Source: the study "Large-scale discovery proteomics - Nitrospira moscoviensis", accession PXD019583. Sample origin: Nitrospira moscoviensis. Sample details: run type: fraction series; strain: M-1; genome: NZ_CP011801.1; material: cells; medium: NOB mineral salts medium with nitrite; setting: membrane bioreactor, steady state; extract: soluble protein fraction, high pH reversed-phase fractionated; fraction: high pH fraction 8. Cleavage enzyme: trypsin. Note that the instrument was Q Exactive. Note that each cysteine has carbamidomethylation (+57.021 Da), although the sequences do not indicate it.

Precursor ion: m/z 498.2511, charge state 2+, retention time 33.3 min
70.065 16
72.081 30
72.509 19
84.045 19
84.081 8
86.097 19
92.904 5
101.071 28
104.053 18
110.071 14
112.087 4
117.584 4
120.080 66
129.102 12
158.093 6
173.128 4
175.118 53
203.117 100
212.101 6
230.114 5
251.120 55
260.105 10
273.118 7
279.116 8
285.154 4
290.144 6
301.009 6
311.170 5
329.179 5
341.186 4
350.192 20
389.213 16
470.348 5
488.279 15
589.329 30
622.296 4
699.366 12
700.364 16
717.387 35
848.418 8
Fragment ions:
* 175.118 = y_1 +R
* 290.144 = y_2 +D
* 389.213 = y_3 +V
* 488.279 = y_4 +V
* 589.329 = y_5 +T
* 717.387 = y_6 +Q
* 848.418 = y_7 +M
* 279.116 = b_2 +FM
* 158.093 = y_1-NH3
* 273.118 = y_2-NH3
* 700.364 = y_6-NH3
* 350.192 = y_6-H2O²⁺
* 251.120 = a_2
* 212.101 = internal-QT-H2O
* 230.114 = internal-QT
* 260.105 = internal-MQ
* 311.170 = internal-QTV-H2O
* 329.179 = internal-QTV
* 72.081 = imm. V
* 84.045 = imm. Q-NH3
* 101.071 = imm. Q
* 104.053 = imm. M
* 112.087 = imm. R-NH3
* 120.080 = imm. F
Ranked matches:
1. FMQTVVDR (0.99)
Calculated mass: 994.4906 Da; Intensity explained: 67%; Backbone bonds with an ion: 7 of 7; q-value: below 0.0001; Organism: Nitrospira moscoviensis; Observed mass: 994.488 Da